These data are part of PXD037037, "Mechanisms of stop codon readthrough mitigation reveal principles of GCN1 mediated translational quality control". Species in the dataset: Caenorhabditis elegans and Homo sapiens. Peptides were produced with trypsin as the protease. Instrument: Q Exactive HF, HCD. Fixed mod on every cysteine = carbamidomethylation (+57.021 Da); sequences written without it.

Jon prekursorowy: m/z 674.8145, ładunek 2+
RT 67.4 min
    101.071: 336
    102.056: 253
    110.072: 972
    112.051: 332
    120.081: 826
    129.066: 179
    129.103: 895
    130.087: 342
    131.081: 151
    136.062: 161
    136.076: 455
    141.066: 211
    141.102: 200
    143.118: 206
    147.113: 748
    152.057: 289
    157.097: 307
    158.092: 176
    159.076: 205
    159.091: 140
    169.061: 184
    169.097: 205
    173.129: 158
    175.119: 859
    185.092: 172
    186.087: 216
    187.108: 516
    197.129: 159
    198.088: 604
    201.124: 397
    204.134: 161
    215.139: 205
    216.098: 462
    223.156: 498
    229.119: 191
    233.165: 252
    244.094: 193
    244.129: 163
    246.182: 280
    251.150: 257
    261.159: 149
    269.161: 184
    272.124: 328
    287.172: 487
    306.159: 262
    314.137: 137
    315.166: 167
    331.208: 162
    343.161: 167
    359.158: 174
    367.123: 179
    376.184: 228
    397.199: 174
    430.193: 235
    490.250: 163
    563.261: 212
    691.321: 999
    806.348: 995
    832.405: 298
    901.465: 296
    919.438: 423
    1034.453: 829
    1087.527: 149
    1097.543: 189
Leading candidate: ASGVDIDGAGAEMR
Assignment confidence: confident
Precursor mass error: +4.1 ppm
Matched intensity: 41%
Bonds covered: 9 of 13
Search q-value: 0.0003
Measured neutral mass: 1347.614 Da
Peak identities:
102.056 E immonium
131.081 a2
141.066 b2-H2O
158.092 y1-NH3
159.076 b2
175.119 y1
186.087 internal-GAG
198.088 b3-H2O
216.098 b3
244.094 internal-DGA
244.129 internal-SGV
272.124 internal-GVD
287.172 a4
306.159 y2
315.166 b4
359.158 internal-SGVD
430.193 b5
563.261 y5
691.321 y7
806.348 y8
919.438 y9
1034.453 y10